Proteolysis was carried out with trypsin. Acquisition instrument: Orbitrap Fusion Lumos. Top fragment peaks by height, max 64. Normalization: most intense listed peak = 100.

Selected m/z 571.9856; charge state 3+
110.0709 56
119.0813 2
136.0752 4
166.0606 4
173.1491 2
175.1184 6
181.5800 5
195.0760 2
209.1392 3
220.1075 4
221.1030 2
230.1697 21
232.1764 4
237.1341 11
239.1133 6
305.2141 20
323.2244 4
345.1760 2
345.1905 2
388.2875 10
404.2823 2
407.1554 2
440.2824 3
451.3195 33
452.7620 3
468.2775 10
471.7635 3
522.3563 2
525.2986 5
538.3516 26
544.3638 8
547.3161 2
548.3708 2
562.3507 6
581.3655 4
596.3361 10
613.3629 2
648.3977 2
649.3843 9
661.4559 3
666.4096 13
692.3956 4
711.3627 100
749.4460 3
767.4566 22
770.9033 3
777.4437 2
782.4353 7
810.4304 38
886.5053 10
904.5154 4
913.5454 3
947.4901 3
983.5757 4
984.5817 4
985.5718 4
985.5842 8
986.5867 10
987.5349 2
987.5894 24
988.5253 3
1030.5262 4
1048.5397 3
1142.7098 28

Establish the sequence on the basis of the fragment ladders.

The precursor m/z of 571.9856 at charge 3+ translates to a neutral mass of 1712.935 Da.

Here is the y series, read from the C-terminus and starting from water plus a proton (19.018):
y1 451.3195: +432.3017 = K(+304.21)
y2 538.3516: +87.0321 = S
y3 666.4096: +128.0580 = Q
y4 767.4566: +101.0470 = T
y5 904.5154: +137.0588 = H
Beyond the last y ion, up to the whole peptide (MH+): 809.43 = a gap that this step does not resolve

b series, read from the N-terminus, beginning at a proton (1.007):
b1 468.2775: +467.2702 = Y with the terminal +304.21
b2 525.2986: +57.0211 = G
b3 596.3361: +71.0375 = A
b4 711.3627: +115.0266 = D
b5 810.4304: +99.0677 = V
b6 947.4901: +137.0597 = H
b7 1048.5397: +101.0496 = T
What remains between the final b ion and the whole peptide (MH+, less water)? 647.39 = a gap that this step does not resolve

The sequence assigned to this spectrum is (+304.21)-YGADVHTQSK(+304.21), and its computed mass is 1712.934 Da.

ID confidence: very strong, 99%
Matched peaks: H immonium at 110.0709, Y immonium at 136.0752, int VH-CO at 209.1392, int HT-H2O at 221.1030, int VH at 237.1341, int HT at 239.1133, cleaved tag at 305.2141, a1 at 440.2824, y1 at 451.3195, y5++ at 452.7620, b1 at 468.2775, b2 at 525.2986, y2 at 538.3516, b3 at 596.3361, y3-H2O at 648.3977, y3-NH3 at 649.3843, y3 at 666.4096, b4 at 711.3627, y4-H2O at 749.4460, y4 at 767.4566, a5 at 782.4353, b5 at 810.4304, y5-H2O at 886.5053, y5 at 904.5154, b6 at 947.4901, y6-H2O at 985.5718, b7-H2O at 1030.5262, b7 at 1048.5397